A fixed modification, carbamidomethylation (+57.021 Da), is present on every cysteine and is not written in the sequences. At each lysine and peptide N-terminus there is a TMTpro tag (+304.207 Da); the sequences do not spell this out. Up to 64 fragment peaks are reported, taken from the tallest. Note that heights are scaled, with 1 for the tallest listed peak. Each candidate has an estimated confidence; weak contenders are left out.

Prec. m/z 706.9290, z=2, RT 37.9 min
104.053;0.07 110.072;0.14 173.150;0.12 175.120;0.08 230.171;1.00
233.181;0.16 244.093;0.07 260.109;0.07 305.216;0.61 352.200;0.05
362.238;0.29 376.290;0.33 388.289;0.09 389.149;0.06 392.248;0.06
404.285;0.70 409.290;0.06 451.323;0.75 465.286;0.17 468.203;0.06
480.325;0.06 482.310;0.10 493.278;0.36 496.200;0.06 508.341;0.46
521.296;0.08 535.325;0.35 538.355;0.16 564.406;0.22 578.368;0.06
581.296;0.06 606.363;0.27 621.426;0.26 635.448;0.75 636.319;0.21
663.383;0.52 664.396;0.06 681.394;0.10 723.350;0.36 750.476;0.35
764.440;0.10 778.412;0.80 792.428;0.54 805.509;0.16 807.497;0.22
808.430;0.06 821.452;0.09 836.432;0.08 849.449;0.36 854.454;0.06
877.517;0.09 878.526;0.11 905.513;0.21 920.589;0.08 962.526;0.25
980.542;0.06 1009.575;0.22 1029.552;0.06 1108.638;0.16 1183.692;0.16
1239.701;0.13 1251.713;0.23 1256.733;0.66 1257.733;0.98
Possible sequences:
1) VMQELGK, 99%
Formula: C50[13C]14H111N11[15N]4O17S; Monoisotopic mass: 1411.8354 Da; Share of listed intensity explained: 37%; Bond coverage: 6 of 6; Protein: FERRY endosomal RAB5 effector complex subunit 3 (Ferry3, Q91YN0); Position in protein: 177-183; Taxon: Mus musculus; Observed mass: 1411.843 Da
Matched peaks: 104.05 immonium M, 305.22 whole tag, 376.29 a1, 389.15 internal-MQE, 404.29 b1, 451.32 y1, 508.34 y2, 535.33 b2, 621.43 y3, 663.38 b3, 750.48 y4, 792.43 b4, 877.52 a5, 878.53 y5, 905.51 b5, 962.53 b6, 1009.58 y6

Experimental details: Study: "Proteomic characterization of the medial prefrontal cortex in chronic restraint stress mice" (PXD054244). This sample is of Mus musculus origin. The sample: material: medial prefrontal cortex. The digest was prepared with trypsin. Acquisition was done on Orbitrap Fusion Lumos.